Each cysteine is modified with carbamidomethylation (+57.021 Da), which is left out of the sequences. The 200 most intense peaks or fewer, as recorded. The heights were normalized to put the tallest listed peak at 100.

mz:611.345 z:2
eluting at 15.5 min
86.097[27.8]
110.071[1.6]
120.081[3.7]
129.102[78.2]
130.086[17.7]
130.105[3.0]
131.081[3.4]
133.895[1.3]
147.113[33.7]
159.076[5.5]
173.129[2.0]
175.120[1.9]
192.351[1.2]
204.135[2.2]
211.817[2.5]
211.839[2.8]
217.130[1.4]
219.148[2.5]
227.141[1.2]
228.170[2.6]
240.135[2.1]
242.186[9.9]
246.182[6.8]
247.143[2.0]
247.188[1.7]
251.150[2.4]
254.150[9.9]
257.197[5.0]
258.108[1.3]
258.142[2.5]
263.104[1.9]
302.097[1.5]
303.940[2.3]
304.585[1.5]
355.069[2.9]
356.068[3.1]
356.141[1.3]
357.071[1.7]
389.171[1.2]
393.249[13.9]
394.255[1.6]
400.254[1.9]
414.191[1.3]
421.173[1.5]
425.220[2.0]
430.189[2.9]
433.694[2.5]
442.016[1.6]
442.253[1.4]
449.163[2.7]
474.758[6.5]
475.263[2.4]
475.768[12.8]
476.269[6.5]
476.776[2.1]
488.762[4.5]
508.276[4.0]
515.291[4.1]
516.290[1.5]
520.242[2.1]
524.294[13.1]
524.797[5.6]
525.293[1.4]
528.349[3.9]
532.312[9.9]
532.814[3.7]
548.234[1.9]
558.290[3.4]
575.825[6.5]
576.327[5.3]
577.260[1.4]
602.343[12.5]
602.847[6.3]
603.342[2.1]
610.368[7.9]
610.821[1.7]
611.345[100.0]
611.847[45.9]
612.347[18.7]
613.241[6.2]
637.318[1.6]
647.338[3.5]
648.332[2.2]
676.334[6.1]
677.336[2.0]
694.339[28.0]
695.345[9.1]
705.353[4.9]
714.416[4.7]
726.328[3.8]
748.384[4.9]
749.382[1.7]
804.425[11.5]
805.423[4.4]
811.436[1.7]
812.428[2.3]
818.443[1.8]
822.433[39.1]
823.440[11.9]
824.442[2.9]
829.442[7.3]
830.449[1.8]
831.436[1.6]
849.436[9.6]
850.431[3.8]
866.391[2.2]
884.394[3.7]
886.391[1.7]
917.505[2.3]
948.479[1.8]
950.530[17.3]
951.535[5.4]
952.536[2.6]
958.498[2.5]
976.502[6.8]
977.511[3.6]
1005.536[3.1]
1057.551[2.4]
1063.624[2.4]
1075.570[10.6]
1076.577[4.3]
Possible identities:
1. ASIKKGEDFVK: confident, 99%
Mods: none; Monoisotopic mass: 1220.6765 Da; Protein's organism: Mus musculus; Precursor neutral mass: 1220.675 Da; Residues whose order the peaks leave open: none
Peak identities: y1 +K at 147.113; y2 +V at 246.182; y3 +F at 393.249; y4 +D at 508.276; y5 +E at 637.318; y6 +G at 694.339; y7 +K at 822.433; y8 +K at 950.530; y8 2+ at 475.768; y9 2+ +I at 532.312; y10 2+ +S at 575.825; b2 +AS at 159.076; b4 +IK at 400.254; b5 +K at 528.349; b7 +GE at 714.416; b8 +D at 829.442; b9 +F at 976.502; b9 2+ at 488.762; b10 +V at 1075.570; y1-H2O at 129.102; y1-NH3 at 130.086; y2-H2O at 228.170; y6-H2O at 676.334; y7-H2O at 804.425; b3-H2O at 254.150; b8-H2O at 811.436; b9-H2O at 958.498; a2 at 131.081; p-H2O 2+ at 602.343; p 2+ at 611.345; internal FV-CO at 219.148; internal IK at 242.186; internal FV at 247.143; internal KK at 257.197; internal DF at 263.104; internal GED at 302.097; internal KGED at 430.189; internal GEDF at 449.163; imm. L/I at 86.097; imm. F at 120.081; y1-H2O iso1 at 130.105; y2 iso1 at 247.188; y3 iso1 at 394.255; y8 2+ iso1 at 476.269; y8 2+ iso2 at 476.776; y9 2+ iso1 at 532.814; y10 2+ iso1 at 576.327; p-H2O 2+ iso1 at 602.847; p 2+ iso1 at 611.847; p 2+ iso2 at 612.347; y6-H2O iso1 at 677.336; y6 iso1 at 695.345; y7-H2O iso1 at 805.423; y7 iso1 at 823.440; y7 iso2 at 824.442; b8 iso1 at 830.449; y8 iso1 at 951.535; y8 iso2 at 952.536; b9 iso1 at 977.511; b10 iso1 at 1076.577
Likely co-fragmented peptide: M(+15.99)AHEGALTGVTTDQKEK (3+), giving b3 at 356.141; b6 at 613.241; y5 at 647.338; b7 at 726.328; y6 at 748.384; b9 at 884.394

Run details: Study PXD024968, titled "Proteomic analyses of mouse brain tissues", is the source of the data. Organism of origin: Mus musculus. Digestion enzyme: trypsin. Spectra were recorded on Q Exactive HF using HCD fragmentation.